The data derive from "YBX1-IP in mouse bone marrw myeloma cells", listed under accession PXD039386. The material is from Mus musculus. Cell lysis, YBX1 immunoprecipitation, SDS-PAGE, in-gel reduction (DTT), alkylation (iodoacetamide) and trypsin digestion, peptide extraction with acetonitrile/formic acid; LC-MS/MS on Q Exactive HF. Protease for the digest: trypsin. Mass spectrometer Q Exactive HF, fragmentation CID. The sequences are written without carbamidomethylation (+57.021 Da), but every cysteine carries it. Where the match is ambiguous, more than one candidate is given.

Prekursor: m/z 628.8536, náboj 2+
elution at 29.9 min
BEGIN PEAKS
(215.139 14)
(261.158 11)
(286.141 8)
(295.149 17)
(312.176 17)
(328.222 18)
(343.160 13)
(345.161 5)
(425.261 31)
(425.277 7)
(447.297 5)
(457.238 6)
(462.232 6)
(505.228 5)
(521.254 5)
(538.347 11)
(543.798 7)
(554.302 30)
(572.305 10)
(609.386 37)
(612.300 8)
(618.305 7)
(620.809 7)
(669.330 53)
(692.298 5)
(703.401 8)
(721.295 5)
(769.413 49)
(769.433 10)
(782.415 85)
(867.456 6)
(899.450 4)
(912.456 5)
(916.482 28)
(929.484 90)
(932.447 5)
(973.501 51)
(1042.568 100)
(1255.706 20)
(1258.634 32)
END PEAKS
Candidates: {"TILFIDEIHR": 0.99}
PTMs: none
Molecular formula: C58H93N15O16
Theoretical neutral mass: 1255.6925 Da
Explained intensity: 58%
Cleavages seen: 7 of 9
Protein: ATPase WRNIP1 (Wrnip1, Q91XU0)
Residues: 318-327
Organism: Mus musculus
Observed mass: 1255.693 Da
Residues the ladder does not order: T1-I2, H9-R10
Fragment matches: b2 215.139, internal LF 261.158, y2-NH3 295.149, y2 312.176, b3 328.222, y3 425.261, internal FIDE 505.228, y4 554.302, y5 669.330, b6 703.401, y6 782.415, y7-NH3 912.456, y7 929.484, y8 1042.568